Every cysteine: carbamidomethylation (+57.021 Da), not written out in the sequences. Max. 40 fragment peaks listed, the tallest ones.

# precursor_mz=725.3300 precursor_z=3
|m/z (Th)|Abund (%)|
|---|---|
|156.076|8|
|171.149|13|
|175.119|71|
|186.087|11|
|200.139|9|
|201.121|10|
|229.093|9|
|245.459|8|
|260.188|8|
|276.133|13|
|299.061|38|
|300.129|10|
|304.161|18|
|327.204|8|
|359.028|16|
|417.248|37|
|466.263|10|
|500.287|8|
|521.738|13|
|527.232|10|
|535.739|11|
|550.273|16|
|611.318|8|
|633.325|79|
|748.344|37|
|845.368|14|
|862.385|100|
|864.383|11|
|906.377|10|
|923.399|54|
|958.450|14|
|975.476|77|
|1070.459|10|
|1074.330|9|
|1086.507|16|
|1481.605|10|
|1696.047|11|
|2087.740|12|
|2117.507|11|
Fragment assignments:
175.119  y1 +R
304.161  y2 +E
417.248  y3 +I
633.325  y5 +SE
748.344  y6 +D
862.385  y7 +N
975.476  y8 +L
186.087  b2 +AN
300.129  b3 +N
550.273  b5 +LH
923.399  b9
1070.459  b10 +F
535.739  b10^2+
845.368  y7-NH3
958.450  y8-NH3
1086.507  y9-H2O
906.377  b9-NH3
527.232  b10-NH3^2+
229.093  internal-NN
Best hit: ANNLHSGDNFQ(+0.98)LNDSEIER (high, 85%); or ANNLHSGDNFQLNDSEIER with an M+1 precursor (very low, 15%)
Deamidation and a 13C precursor both add about 1 Da.
Calculated monoisotopic mass: 2172.9672 Da | Precursor mass error: +0.4 ppm | Explained intensity: 72% | Bond coverage: 12 of 18 | Species: Homo sapiens | Order taken from the database: A1-N2, L4-H5, S6-N9, S15-E16

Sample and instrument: Sample origin: Homo sapiens. Proteins were cut into peptides with trypsin. Fragmentation | HCD.